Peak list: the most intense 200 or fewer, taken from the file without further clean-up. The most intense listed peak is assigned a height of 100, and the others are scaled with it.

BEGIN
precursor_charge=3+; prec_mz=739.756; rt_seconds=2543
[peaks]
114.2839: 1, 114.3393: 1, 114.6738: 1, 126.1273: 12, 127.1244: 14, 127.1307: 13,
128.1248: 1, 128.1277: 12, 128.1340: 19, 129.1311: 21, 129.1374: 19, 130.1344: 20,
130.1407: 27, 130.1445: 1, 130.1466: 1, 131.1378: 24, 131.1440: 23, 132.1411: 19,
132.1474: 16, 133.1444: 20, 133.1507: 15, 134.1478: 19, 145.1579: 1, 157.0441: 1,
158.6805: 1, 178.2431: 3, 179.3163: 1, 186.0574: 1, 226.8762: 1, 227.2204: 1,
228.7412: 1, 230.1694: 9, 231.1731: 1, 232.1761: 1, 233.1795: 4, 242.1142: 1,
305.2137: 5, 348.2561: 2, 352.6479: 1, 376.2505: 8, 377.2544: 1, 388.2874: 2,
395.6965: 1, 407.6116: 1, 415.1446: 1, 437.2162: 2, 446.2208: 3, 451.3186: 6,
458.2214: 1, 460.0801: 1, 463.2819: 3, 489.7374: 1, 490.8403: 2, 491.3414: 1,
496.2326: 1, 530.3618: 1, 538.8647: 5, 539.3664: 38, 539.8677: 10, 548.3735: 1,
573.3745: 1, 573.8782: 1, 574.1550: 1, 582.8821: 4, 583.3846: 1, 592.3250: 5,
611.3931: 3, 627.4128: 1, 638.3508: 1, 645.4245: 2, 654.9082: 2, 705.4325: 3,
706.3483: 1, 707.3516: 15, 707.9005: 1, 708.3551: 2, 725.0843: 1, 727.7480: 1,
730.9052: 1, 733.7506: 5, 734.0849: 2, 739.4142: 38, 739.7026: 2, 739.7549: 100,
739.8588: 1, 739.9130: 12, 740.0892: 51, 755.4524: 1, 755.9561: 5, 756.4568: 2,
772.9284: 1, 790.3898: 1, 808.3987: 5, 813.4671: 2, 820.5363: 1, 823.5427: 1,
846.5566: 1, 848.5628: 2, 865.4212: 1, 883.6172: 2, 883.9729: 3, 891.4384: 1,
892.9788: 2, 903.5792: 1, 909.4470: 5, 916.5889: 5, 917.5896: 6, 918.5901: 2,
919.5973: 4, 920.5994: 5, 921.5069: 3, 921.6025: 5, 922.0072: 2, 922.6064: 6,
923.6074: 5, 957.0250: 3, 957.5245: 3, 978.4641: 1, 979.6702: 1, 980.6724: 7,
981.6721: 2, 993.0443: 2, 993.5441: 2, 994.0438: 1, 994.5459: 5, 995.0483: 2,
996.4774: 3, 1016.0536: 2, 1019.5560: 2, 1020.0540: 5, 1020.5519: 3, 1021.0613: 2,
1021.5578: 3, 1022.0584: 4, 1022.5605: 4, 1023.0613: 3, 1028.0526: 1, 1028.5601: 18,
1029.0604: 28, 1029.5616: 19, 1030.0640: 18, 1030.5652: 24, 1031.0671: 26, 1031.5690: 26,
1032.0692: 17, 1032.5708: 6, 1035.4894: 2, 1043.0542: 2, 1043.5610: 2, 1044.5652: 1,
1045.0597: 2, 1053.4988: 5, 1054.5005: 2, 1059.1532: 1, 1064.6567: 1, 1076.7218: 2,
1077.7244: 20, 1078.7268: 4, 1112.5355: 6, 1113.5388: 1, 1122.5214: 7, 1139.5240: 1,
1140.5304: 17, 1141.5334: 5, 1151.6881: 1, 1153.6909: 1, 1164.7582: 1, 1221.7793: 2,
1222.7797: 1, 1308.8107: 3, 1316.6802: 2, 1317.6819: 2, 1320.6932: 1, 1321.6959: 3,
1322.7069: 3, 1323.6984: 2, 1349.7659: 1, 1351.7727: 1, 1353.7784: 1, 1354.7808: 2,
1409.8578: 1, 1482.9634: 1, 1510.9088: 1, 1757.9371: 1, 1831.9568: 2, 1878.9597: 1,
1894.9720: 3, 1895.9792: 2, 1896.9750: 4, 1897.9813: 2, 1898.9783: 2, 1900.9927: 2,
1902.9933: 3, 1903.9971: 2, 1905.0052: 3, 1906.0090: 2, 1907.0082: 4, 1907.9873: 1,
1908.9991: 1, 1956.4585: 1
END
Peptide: (+304.21)-ASEDTTSGSPPK(+304.21)K(+304.21) - high
Chemical formula: C77[13C]21H164N18[15N]6O32
Theoretical neutral mass: 2216.2470 Da
Share of listed intensity explained: 60%
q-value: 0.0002
Source protein: Apoptosis inhibitor 5 (API5, Q9BZZ5)
Protein's organism: Homo sapiens
Precursor neutral mass: 2216.246 Da
Identified fragments:
- 126.1273: reporter
- 127.1244: reporter
- 127.1307: reporter
- 128.1248: reporter
- 128.1277: reporter
- 128.1340: reporter
- 129.1311: reporter
- 129.1374: reporter
- 130.1344: reporter
- 130.1407: reporter
- 130.1445: reporter
- 130.1466: reporter
- 131.1378: reporter
- 131.1440: reporter
- 132.1411: reporter
- 132.1474: reporter
- 133.1444: reporter
- 133.1507: reporter
- 134.1478: reporter
- 242.1142: int GSP
- 305.2137: whole tag
- 348.2561: a(1)
- 376.2505: b(1)
- 377.2544: b(1) 13C
- 451.3186: y(1)
- 463.2819: b(2)
- 490.8403: y(3)++
- 491.3414: y(3)++ 13C
- 530.3618: int PK(+304.21)
- 539.3664: y(4)++
- 539.8677: y(4)++ 13C
- 573.8782: y(5)-H2O++
- 582.8821: y(5)++
- 583.3846: y(5)++ 13C
- 592.3250: b(3)
- 611.3931: y(6)++
- 627.4128: int PPK(+304.21)
- 654.9082: y(7)++
- 705.4325: y(8)++
- 707.3516: b(4)
- 708.3551: b(4) 13C
- 733.7506: precursor-H2O+++
- 734.0849: precursor-H2O+++ 13C
- 739.7549: precursor+++
- 740.0892: precursor+++ 13C
- 755.9561: y(9)++
- 756.4568: y(9)++ 13C
- 790.3898: b(5)-H2O
- 808.3987: b(5)
- 813.4671: y(10)++
- 883.6172: y(2)
- 883.9729: b(12)++
- 891.4384: b(6)-H2O
- 909.4470: b(6)
- 921.5069: y(12)++
- 922.0072: y(12)++ 13C
- 978.4641: b(7)-H2O
- 980.6724: y(3)
- 981.6721: y(3) 13C
- 996.4774: b(7)
- 1035.4894: b(8)-H2O
- 1053.4988: b(8)
- 1054.5005: b(8) 13C
- 1077.7244: y(4)
- 1078.7268: y(4) 13C
- 1112.5355: a(9)
- 1113.5388: a(9) 13C
- 1122.5214: b(9)-H2O
- 1140.5304: b(9)
- 1141.5334: b(9) 13C
- 1164.7582: y(5)
- 1221.7793: y(6)
- 1222.7797: y(6) 13C
- 1308.8107: y(7)
- 1409.8578: y(8)
- 1510.9088: y(9)

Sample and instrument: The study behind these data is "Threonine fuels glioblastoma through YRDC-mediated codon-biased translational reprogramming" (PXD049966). The sample comes from Homo sapiens. Sample conditions: strain: GSC456; material: glioblastoma stem cells; health: glioblastoma; fraction: 04. Digestion: trypsin. Acquisition: HCD on Orbitrap Fusion Lumos.